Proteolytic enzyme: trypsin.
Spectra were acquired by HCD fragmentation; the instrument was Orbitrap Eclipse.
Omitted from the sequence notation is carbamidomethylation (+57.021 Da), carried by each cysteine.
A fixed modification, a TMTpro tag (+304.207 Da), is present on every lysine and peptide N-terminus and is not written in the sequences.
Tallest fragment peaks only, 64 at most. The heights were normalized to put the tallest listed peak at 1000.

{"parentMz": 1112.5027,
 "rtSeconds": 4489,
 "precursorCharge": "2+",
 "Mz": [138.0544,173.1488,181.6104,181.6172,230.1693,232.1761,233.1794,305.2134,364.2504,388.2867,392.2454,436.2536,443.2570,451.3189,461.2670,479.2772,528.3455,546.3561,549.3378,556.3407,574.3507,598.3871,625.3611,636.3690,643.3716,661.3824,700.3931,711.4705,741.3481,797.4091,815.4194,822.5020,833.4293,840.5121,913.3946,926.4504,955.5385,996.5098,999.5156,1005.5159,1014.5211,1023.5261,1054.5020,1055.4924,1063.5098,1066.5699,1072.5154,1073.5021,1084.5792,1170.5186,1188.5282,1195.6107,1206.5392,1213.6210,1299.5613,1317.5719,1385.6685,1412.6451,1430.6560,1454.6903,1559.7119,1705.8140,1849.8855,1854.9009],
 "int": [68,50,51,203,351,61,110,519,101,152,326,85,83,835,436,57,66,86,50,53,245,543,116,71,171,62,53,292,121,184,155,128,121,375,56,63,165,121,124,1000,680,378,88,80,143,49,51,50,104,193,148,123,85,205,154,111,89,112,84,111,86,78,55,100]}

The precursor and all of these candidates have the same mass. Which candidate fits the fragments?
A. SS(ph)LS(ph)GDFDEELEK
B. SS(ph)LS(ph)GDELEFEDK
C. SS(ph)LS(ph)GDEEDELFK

C, peptide SS(ph)LS(ph)GDEEDELFK.

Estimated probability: 0.99
Explained peaks:
tag ion: 305.2134
a1: 364.2504
b1: 392.2454
y1: 451.3189
b2-H3PO4: 461.2670
b3-H3PO4: 574.3507
y2: 598.3871
y3: 711.4705
b4-H3PO4: 741.3481
y4-H2O: 822.5020
y4: 840.5121
b6-H3PO4: 913.3946
y5: 955.5385
precursor-H3PO4^2: 1063.5098
y6-H2O: 1066.5699
y6: 1084.5792
y7-H2O: 1195.6107
y7: 1213.6210
y9: 1385.6685
y10-H3PO4: 1454.6903